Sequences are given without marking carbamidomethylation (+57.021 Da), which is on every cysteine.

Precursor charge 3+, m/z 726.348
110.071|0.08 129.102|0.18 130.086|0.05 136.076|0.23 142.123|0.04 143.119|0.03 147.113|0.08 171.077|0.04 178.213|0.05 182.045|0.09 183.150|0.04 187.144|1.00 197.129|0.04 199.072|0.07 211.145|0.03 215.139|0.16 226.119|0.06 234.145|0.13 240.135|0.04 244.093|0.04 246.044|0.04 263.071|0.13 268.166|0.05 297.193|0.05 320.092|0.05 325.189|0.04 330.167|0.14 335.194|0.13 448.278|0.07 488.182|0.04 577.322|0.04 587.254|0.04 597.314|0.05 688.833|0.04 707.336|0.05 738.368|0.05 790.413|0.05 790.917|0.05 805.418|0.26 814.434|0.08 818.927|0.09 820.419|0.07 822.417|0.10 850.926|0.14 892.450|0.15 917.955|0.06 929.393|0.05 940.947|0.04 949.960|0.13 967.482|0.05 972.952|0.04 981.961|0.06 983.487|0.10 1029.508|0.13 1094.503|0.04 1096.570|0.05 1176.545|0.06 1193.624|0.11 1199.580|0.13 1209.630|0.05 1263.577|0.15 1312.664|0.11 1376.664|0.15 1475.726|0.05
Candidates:
* TIDM(ox)GPAVISM(ox)HSPMEITSK (confidence 0.99)
Modified residues: oxidation on M4 and oxidation on M11 | Calculated monoisotopic mass: 2176.0214 Da | Matched intensity: 74% | Bonds covered: 16 of 19 | Order not shown by the fragments: T1-I2, P6-A7, P14-M15
Fragment ions: 147.113 = y1 | 234.145 = y2 | 335.194 = y3 | 448.278 = y4 | 577.322 = y5 | 805.418 = y7 | 892.450 = y8 | 1029.508 = y9 | 1176.545 = y10 | 1263.577 = y11 | 1376.664 = y12 | 688.833 = y12^2 | 1475.726 = y13 | 738.368 = y13^2 | 822.417 = y15^2 | 850.926 = y16^2 | 981.961 = y18^2 | 215.139 = b2 | 330.167 = b3 | 129.102 = y1-18 | 130.086 = y1-17 | 1199.580 = y11-64 | 1312.664 = y12-64 | 790.413 = y15-64^2 | 818.927 = y16-64^2 | 949.960 = y18-64^2 | 972.952 = y18-18^2 | 197.129 = b2-18 | 983.487 = b10-18 | 187.144 = a2 | 226.119 = GPA internal | 263.071 = DM(ox) internal | 268.166 = PAV internal | 320.092 = DM(ox)G internal | 325.189 = GPAV internal | 110.071 = imm H | 790.917 = y15-64^2 isotope

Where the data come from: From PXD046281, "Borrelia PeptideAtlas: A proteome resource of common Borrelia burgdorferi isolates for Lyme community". The origin of the sample is Borreliella burgdorferi. Conditions of this sample: run type: fraction series; strain: B31-5A4; extract: total proteome, high pH reversed-phase fractionation; fraction: fraction 7.